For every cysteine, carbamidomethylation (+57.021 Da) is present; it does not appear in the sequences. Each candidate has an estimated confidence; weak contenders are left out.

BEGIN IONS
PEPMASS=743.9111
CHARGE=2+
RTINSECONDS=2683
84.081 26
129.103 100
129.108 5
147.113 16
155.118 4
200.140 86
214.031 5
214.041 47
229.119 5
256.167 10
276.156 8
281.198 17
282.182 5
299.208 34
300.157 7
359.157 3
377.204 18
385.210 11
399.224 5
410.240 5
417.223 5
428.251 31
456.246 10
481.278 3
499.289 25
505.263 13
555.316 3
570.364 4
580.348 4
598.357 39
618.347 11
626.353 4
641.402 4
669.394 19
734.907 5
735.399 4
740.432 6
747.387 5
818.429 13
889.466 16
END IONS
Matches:
1. AKVEAVAAEIQTEK	very high
Modifications: none
Elemental formula: C64H111N17O23
Calculated monoisotopic mass: 1485.8039 Da
From protein: Glucose and ribitol dehydrogenase (CNAG_00984, J9VLN0)
Position in protein: 111-124
Observed mass: 1485.808 Da
Residues whose order the peaks leave open: A1-K2
Interpreted peaks: immonium K-NH3 (84.081); y1-H2O (129.103); y1 (147.113); b2 (200.140); VE internal (229.119); y2 (276.156); b3-H2O (281.198); b3-NH3 (282.182); b3 (299.208); VEA internal (300.157); QTE internal (359.157); y3 (377.204); AAEI internal (385.210); VEAV internal (399.224); b4-H2O (410.240); b4 (428.251); b5-H2O (481.278); b5 (499.289); y4 (505.263); a6 (570.364); b6-H2O (580.348); b6 (598.357); y5 (618.347); a7 (641.402); b7 (669.394); p-H2O++ (734.907); p-NH3++ (735.399); b8 (740.432); y6 (747.387); y7 (818.429); y8 (889.466)

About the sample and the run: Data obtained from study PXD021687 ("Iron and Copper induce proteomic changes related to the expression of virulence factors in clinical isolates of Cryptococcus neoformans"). The sample analysed here came from Cryptococcus neoformans VNI. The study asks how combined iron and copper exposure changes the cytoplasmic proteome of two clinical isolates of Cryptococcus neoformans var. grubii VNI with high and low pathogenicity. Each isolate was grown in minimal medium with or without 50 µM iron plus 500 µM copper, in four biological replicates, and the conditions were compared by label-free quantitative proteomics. The sample: strain: clinical isolate 2807 (VNI); material: cytoplasmic protein extract of yeast cells; medium: minimal medium. The protein sample was treated with trypsin for digestion. Which instrument? Q Exactive HF.